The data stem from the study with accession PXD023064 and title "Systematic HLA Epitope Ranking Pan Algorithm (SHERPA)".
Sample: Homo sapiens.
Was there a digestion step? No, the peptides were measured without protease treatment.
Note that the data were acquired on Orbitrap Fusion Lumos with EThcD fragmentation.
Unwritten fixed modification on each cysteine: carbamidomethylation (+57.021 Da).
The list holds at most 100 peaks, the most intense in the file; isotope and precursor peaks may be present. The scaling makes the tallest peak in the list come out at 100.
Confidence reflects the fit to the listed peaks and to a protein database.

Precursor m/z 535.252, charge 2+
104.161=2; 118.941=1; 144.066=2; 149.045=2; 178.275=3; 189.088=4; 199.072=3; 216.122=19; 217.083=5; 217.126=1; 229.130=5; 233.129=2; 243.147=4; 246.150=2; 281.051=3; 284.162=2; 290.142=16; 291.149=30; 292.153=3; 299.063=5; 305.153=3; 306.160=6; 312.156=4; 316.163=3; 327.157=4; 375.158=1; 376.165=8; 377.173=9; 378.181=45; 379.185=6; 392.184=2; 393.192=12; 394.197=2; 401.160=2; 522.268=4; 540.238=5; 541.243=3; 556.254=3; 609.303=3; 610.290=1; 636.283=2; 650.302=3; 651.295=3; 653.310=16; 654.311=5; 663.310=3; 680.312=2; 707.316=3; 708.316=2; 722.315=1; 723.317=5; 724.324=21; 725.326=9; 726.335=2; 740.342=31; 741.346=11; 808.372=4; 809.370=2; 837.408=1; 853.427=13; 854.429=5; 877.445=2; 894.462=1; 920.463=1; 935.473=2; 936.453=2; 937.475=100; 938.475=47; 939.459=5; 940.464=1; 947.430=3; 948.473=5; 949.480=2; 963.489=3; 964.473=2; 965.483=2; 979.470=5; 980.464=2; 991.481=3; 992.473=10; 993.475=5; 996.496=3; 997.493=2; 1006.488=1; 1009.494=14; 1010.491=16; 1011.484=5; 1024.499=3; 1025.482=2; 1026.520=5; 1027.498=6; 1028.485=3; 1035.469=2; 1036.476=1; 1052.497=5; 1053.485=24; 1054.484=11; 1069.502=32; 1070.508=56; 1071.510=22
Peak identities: 189.09 a2, 199.07 b2-H2O, 217.08 b2, 290.14 z2, 291.15 z2+H, 292.15 z2+H 13C, 306.16 y2, 312.16 b3-H2O, 327.16 y5(2+), 376.17 y3-NH3, 377.17 z3, 378.18 z3+H, 379.19 z3+H 13C, 393.19 y3, 394.20 y3 13C, 540.24 z4, 541.24 z4+H, 556.25 y4, 636.28 y5-NH3, 653.31 y5, 654.31 y5 13C, 723.32 y6-NH3, 724.32 z6, 725.33 z6+H, 726.34 z6+H 13C, 740.34 y6, 741.35 y6 13C, 837.41 z7, 853.43 y7, 854.43 y7 13C, 937.48 c8, 938.48 c8 13C, 939.46 z8+H, 940.46 z8+H 13C, 1069.50 prec
Match: DTISPYSRM
Posterior probability: 99%
Modifications: none; Molecular formula: C45H72N12O16S; Theoretical neutral mass: 1068.4910 Da; Matched intensity: 59%; Protein: Sphingolipid delta(4)-desaturase DES1 (DEGS1, O15121); Position in protein: 304-312; Taxon: Homo sapiens